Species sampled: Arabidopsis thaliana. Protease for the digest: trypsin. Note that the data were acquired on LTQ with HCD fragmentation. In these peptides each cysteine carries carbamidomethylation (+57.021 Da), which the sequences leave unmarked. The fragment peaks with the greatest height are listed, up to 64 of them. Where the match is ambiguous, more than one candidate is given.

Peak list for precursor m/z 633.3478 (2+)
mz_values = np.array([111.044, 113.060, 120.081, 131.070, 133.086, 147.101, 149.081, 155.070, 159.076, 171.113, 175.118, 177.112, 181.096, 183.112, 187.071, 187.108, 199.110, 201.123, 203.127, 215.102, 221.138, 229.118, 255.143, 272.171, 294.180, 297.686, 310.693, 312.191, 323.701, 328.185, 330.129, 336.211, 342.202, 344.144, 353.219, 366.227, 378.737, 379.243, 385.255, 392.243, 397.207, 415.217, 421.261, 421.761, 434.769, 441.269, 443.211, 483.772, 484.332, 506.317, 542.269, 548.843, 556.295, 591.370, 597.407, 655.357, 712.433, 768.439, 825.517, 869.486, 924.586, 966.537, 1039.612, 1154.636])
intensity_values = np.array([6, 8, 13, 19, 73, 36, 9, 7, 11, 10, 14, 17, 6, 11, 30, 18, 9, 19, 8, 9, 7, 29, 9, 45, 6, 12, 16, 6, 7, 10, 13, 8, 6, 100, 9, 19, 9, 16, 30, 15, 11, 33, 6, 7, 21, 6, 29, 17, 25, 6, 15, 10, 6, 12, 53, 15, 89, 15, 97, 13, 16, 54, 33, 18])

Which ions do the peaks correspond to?
  175.118 y1 +R
  542.269 y4 +YGF
  655.357 y5 +L
  768.439 y6 +L
  869.486 y7 +T
  966.537 y8 +P
  483.772 y8++
  187.071 b2 +DA
  397.207 b4 +LP
  159.076 a2
  120.081 immonium F

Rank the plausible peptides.
1. DALPTLLYGFR - 99%

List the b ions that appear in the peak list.
b2 and b4.